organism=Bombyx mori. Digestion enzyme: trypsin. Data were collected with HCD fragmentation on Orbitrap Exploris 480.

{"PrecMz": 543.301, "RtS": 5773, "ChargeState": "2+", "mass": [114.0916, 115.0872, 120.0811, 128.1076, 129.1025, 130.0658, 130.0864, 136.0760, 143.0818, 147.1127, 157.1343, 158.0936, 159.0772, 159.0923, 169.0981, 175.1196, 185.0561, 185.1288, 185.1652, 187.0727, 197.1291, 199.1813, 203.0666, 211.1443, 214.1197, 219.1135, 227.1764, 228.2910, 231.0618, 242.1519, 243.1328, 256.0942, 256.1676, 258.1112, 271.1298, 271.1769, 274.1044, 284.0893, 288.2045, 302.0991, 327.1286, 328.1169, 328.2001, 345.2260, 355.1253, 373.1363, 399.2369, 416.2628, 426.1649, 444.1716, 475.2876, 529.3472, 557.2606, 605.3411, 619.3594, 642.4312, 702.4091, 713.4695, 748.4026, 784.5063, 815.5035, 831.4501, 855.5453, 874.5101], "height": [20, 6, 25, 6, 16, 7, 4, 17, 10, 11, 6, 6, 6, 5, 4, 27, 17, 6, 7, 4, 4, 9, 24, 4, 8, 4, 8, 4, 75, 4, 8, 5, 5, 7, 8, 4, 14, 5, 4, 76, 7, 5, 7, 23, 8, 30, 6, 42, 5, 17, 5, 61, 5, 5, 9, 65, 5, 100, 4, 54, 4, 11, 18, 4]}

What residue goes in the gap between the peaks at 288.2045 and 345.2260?
Observed difference: 57.0215. Matching residue: glycine (G). Residue mass: 57.0215.

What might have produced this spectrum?
1. DDAAALLAGLR | firm

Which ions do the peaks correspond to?
175.1196 y1; 288.2045 y2; 345.2260 y3; 416.2628 y4; 529.3472 y5; 642.4312 y6; 713.4695 y7; 784.5063 y8; 855.5453 y9; 231.0618 b2; 302.0991 b3; 373.1363 b4; 444.1716 b5; 557.2606 b6; 158.0936 y1-NH3; 271.1769 y2-NH3; 328.2001 y3-NH3; 399.2369 y4-NH3; 284.0893 b3-H2O; 355.1253 b4-H2O; 426.1649 b5-H2O; 203.0666 a2; 274.1044 a3; 115.0872 int. AA-CO; 143.0818 int. AA; 157.1343 int. AL-CO; 159.0772 int. DA-CO; 185.1288 int. AL; 187.0727 int. DA; 199.1813 int. LL-CO; 214.1197 int. AAA; 227.1764 int. LL; 242.1519 int. LAG; 256.1676 int. AAL; 258.1112 int. DAA

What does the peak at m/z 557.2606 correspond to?
m/z: 557.2606 | Ion: b6 | Description: the first 6 residues (DDAAAL), charge 1+

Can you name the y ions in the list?
y1, y2, y3, y4, y5, y6, y7, y8 and y9.